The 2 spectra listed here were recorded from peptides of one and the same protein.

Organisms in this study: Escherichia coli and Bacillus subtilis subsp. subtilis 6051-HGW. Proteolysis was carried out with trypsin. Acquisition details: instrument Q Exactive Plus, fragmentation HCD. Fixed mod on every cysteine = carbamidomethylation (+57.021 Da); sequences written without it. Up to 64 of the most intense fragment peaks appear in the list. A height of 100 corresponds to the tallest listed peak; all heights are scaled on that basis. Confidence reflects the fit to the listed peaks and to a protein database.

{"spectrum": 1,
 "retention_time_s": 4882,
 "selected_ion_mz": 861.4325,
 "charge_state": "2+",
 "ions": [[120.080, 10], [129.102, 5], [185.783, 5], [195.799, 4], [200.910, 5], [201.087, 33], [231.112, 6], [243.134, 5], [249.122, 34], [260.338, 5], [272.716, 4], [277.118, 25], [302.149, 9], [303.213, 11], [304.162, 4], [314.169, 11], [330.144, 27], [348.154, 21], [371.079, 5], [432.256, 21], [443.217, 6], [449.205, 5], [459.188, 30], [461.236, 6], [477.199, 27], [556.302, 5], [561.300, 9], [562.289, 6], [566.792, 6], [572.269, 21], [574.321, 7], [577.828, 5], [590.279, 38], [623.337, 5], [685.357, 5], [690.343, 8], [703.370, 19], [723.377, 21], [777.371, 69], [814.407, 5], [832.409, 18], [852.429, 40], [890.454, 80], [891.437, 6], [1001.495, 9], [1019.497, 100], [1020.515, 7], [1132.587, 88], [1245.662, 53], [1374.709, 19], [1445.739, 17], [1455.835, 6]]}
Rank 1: EFAELLEISEEERK
Confidence in the match: very high, 99%
Competing matches: none in contention
Labelled peaks: y8 at 1019.50; y9 at 1132.59; y7 at 890.45; y6 at 777.37; y10 at 1245.66; p-18(2+) at 852.43; b5 at 590.28; a2 at 249.12; internal-AE at 201.09; b4-18 at 459.19; b4 at 477.20; b3-18 at 330.14; b2 at 277.12; b5-18 at 572.27; y12(2+) at 723.38; b3 at 348.15; y3 at 432.26; b6 at 703.37; y11 at 1374.71; b7 at 832.41; y12 at 1445.74; internal-AEL at 314.17; y2 at 303.21; imm F at 120.08; y8-18 at 1001.50; y4 at 561.30; y5 at 690.34; a5 at 562.29; y9(2+) at 566.79; internal-FAEL at 461.24; a4 at 449.21; b7-18 at 814.41; y1-18 at 129.10; b6-18 at 685.36; internal-EL at 243.13; y10(2+) at 623.34

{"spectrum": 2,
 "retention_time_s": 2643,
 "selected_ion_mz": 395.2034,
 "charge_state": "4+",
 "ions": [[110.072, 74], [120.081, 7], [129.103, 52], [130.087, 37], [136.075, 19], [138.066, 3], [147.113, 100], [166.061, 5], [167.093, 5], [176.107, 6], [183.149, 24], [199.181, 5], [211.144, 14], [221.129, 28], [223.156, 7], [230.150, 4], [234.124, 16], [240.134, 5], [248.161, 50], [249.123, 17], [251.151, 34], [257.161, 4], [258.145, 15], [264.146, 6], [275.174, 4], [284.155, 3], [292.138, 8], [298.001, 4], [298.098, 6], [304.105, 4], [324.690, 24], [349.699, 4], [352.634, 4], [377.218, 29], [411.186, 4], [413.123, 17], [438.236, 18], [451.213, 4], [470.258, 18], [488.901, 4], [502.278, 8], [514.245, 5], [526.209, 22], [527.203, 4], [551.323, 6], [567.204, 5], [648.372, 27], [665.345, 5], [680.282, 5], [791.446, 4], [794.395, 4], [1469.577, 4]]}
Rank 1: LLHCDPGHPIYQK
Confidence in the match: very high, 99%
Competing matches: none in contention
Labelled peaks: y1 at 147.11; imm H at 110.07; y1-18 at 129.10; y1-17 at 130.09; internal-LH at 251.15; y5 at 648.37; y5(2+) at 324.69; internal-PI-28 at 183.15; internal-LHCD at 526.21; imm Y at 136.08; y8(2+) at 470.26; y3 at 438.24; internal-HCD at 413.12; y2-17 at 258.15; internal-PI at 211.14; internal-PGH at 292.14; internal-PGHPI at 502.28; internal-LH-28 at 223.16; internal-HC at 298.10; y4 at 551.32; b9(2+) at 514.25; internal-PGHPIY at 665.35; a2 at 199.18; y12(3+) at 488.90; y2 at 275.17; y11(3+) at 451.21; y2-18 at 257.16

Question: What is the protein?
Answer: Aminopyrimidine aminohydrolase (tenA, P25052, Bacillus subtilis).

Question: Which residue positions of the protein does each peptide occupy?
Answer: EFAELLEISEEERK (88-101), LLHCDPGHPIYQK (146-158).

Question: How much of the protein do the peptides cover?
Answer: 27 of 236 residues; coverage 11%.